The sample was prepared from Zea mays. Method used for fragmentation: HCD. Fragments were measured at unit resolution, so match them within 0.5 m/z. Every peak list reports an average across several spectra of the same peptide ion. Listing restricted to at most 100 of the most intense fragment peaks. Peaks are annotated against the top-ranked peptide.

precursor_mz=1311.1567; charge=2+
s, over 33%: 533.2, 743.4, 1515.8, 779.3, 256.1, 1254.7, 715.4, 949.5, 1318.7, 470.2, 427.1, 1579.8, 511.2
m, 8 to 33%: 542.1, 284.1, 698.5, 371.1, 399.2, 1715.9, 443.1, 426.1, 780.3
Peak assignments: y5 (533.2); y7 (779.3); y9 (949.5); y13 (1318.7); y15 (1579.8); b3 (256.1); b8 (743.4); b6-H2O (511.2); a8 (715.4); a18 (1715.9); y7 M+1 (780.3)
Sequence: GVVATTDVVEAC(+57.02)TGVNVAVM(+15.99)VGGFPR
Confidence in the match: good
Modified residues: carbamidomethylation on C12 and oxidation on M20
Formula: C112H185N31O37S2
Calculated mass: 2620.2989 Da
Organism: Zea mays